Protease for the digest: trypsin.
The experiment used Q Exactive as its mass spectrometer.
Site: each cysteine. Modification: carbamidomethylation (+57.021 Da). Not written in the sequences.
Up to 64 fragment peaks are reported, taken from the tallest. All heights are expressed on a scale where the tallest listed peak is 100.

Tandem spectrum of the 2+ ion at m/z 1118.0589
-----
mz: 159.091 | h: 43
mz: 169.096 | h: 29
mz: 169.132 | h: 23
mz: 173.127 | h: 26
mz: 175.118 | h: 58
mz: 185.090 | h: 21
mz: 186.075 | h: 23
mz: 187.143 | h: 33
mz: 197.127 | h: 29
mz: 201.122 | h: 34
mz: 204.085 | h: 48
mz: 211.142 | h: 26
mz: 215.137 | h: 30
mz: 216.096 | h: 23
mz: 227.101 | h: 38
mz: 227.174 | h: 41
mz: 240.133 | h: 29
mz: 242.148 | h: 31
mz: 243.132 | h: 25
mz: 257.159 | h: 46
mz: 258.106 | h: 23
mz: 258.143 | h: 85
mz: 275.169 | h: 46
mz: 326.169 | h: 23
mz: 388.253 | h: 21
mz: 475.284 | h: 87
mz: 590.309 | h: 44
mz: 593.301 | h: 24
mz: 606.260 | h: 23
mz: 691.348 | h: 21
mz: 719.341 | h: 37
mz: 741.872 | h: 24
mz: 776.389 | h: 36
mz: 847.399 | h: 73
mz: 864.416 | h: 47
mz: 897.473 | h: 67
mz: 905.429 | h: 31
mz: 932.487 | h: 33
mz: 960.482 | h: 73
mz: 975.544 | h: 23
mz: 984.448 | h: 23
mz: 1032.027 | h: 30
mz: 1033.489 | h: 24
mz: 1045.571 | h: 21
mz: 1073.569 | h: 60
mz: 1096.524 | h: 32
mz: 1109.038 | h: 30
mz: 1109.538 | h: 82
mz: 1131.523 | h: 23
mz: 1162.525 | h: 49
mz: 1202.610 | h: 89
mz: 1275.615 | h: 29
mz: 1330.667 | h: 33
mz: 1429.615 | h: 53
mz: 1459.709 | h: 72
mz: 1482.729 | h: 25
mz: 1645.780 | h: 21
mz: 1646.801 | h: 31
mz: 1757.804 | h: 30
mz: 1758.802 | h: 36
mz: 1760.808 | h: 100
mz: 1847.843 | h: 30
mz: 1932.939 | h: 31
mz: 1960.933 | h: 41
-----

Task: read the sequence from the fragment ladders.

Neutral precursor mass: 2234.103 Da, from m/z 1118.0589 at charge 2+.

y ions: C-terminus first, starting mass water plus a proton (19.018):
y2 275.169: +256.151 = a gap (could be K + Q, in either order)
y3 388.253: +113.084 = L/I
y4 475.284: +87.031 = S
y5 590.309: +115.025 = D
y6 776.389: +186.080 = W
y7 905.429: +129.040 = E
y8 1033.489: +128.060 = Q
y9 1162.525: +129.036 = E
y10 1275.615: +113.090 = L/I
Step from the final y ion to the whole peptide (MH+): 959.50 = unidentified residues

The b ions, taken from the N-terminus, build up from a proton (1.007):
b? 606.260: +605.253 = unidentified residues
b? 719.341: +113.081 = L/I
b? 847.399: +128.058 = Q
b? 960.482: +113.083 = L/I
b? 1073.569: +113.087 = L/I
b? 1202.610: +129.041 = E
b? 1330.667: +128.057 = Q
b? 1459.709: +129.042 = E
b? 1645.780: +186.071 = W
b? 1760.808: +115.028 = D
b? 1847.843: +87.035 = S
b? 1960.933: +113.090 = L/I
What remains between the final b ion and the whole peptide (MH+, less water)? 256.17 = a gap (could be K + Q, in either order)

These singly charged ions give only part of the sequence: [605.253]LQLLEQEWDSL[256.151]. Read L as L or I.

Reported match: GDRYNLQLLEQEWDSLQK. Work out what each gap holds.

605.253: GDRYN, 605.256 by calculation
256.151: QK, 256.154 by calculation
The peptide's calculated mass is 2234.097 Da.

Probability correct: 99%
Assignments:
* 275.169 = y2
* 388.253 = y3
* 475.284 = y4
* 590.309 = y5
* 776.389 = y6
* 905.429 = y7
* 1033.489 = y8
* 1162.525 = y9
* 1275.615 = y10
* 1032.027 = y16^2+
* 606.260 = b5
* 719.341 = b6
* 847.399 = b7
* 960.482 = b8
* 1073.569 = b9
* 1202.610 = b10
* 1330.667 = b11
* 1459.709 = b12
* 1645.780 = b13
* 1760.808 = b14
* 1847.843 = b15
* 1960.933 = b16
* 257.159 = y2-H2O
* 258.143 = y2-NH3
* 691.348 = a6
* 932.487 = a8
* 1045.571 = a9
* 1932.939 = a16
* 1109.038 = prec-H2O^2+
* 1109.538 = prec-NH3^2+
* 173.127 = internal SL-CO
* 201.122 = internal SL
* 215.137 = internal LE-CO
* 227.174 = internal LL
* 242.148 = internal LQ
* 243.132 = internal LE
* 258.106 = internal EQ
* 159.091 = W immonium